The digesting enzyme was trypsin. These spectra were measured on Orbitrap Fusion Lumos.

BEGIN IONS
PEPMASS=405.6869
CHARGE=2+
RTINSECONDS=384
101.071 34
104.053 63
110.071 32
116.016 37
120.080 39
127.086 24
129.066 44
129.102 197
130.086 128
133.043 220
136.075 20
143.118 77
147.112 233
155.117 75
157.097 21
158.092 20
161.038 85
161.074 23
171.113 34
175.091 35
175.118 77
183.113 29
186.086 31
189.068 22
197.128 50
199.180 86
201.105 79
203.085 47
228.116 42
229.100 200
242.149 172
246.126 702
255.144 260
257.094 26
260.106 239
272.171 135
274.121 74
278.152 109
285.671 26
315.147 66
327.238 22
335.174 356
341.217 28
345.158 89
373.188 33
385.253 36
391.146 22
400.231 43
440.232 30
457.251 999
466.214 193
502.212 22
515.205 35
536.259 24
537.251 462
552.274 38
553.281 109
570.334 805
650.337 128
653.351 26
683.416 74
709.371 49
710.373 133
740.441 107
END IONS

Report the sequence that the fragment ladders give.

The precursor appears at m/z 405.6869 with charge 2+; its neutral mass is 809.359 Da.

y fragments, read from the C-terminus, starting with one water and one proton (19.018):
y1 147.112: +128.094 = K
y2 278.152: +131.040 = M
y3 335.174: +57.022 = G
y4 466.214: +131.040 = M
y5 537.251: +71.037 = A
y6 650.337: +113.086 = L/I
MH+ minus the last y ion: 160.03 = C(+57.02)

b series, read from the N-terminus, beginning at a proton (1.007):
b2 274.121: +273.114 = a gap (could be C(+57.02) + L/I, or S + W, in either order)
b3 345.158: +71.037 = A

So the match is C[Carbamidomethyl]LAMGMK, and its mass works out to 809.360 Da. The steps do not tell L from I, so the letters chosen there are not shown by the ladders.

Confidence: 99%
Annotation: immonium M = 104.053 | y1-H2O = 129.102 | y1-NH3 = 130.086 | a1 = 133.043 | y1 = 147.112 | a2 = 246.126 | int(AMG) = 260.106 | b2 = 274.121 | y2 = 278.152 | y3 = 335.174 | b3 = 345.158 | int(LAMG) = 373.188 | int(AMGM) = 391.146 | y4 = 466.214 | b5-H2O = 515.205 | y5 = 537.251 | y6 = 650.337